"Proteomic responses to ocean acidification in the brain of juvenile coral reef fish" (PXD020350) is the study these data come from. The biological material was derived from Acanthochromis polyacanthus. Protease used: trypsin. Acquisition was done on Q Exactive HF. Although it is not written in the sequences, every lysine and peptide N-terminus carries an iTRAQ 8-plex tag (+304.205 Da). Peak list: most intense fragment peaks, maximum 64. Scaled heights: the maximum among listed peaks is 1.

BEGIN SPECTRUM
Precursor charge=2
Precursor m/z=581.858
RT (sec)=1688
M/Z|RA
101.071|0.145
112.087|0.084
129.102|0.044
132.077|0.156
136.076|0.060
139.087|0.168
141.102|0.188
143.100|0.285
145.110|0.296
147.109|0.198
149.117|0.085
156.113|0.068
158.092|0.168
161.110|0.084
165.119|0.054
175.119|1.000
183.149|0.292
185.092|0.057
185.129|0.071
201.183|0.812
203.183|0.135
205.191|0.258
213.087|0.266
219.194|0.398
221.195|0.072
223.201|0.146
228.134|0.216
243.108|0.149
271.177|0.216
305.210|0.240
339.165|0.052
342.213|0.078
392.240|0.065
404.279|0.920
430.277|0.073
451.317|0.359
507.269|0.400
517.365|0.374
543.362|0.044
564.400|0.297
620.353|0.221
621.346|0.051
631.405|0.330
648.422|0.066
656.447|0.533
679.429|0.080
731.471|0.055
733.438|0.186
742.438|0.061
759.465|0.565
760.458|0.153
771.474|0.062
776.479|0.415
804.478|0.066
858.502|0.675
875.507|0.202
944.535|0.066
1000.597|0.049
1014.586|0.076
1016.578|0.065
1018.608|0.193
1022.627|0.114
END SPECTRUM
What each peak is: 175.119 [y1 +R], 430.277 [y4 +AAI], 543.362 [y5 +L], 656.447 [y6 +L], 771.474 [y7 +D], 392.240 [b1 +S], 507.269 [b2 +D], 620.353 [b3 +L], 733.438 [b4 +L], 804.478 [b5 +A], 875.507 [b6 +A], 158.092 [y1-NH3], 271.177 [y2-NH3], 342.213 [y3-NH3], 776.479 [a5], 112.087 [immonium R-NH3], 305.210 [whole tag]
Sequence: SDLLAAIR (0.99)
Modifications: only the fixed ones; Molecular formula: C44[13C]7H91N14[15N]O15; Bond coverage: 7 of 7; Observed mass: 1161.701 Da